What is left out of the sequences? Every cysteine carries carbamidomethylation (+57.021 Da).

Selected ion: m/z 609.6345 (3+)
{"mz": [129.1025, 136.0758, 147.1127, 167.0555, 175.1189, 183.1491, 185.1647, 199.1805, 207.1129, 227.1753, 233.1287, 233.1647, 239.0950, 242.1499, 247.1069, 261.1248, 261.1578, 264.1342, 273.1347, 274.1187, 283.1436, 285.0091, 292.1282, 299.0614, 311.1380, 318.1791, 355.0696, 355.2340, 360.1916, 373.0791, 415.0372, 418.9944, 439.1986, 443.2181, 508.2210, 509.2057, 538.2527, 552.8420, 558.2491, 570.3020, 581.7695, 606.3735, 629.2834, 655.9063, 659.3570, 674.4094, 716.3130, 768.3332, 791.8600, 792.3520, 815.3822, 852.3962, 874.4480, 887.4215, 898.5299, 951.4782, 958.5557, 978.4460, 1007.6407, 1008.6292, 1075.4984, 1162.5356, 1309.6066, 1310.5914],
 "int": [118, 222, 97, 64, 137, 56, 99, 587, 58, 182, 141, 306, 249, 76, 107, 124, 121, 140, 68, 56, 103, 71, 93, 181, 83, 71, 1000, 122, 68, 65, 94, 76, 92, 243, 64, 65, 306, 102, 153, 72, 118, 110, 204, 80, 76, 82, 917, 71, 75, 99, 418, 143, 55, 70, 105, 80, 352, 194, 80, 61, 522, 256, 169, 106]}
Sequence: LIQYFSPYVSADMHR
Reliability: almost certain, 99%
Other candidates: -
Modified residues: none | Molecular formula: C84H123N21O23S | Organism: Homo sapiens
Annotated peaks:
175.1189: y1
443.2181: y3
558.2491: y4
629.2834: y5
716.3130: y6
815.3822: y7
978.4460: y8
1075.4984: y9
538.2527: y9^2
1162.5356: y10
581.7695: y10^2
1309.6066: y11
227.1753: b2
355.2340: b3
791.8600: y13-H2O^2
792.3520: y13-NH3^2
199.1805: a2
233.1287: internal PY-CO
242.1499: internal IQ
261.1248: internal PY
264.1342: internal QY-CO
283.1436: internal YF-CO
292.1282: internal QY
311.1380: internal YF
360.1916: internal PYV
439.1986: internal QYF
136.0758: immonium Y

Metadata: Sample from Homo sapiens. Sample details: run type: fraction series; strain: Hep3B; material: cells; health: hepatocellular carcinoma; method: Q Exactive, data-dependent LC-MS/MS; fraction: fraction 19. For these spectra the fragmentation method was HCD.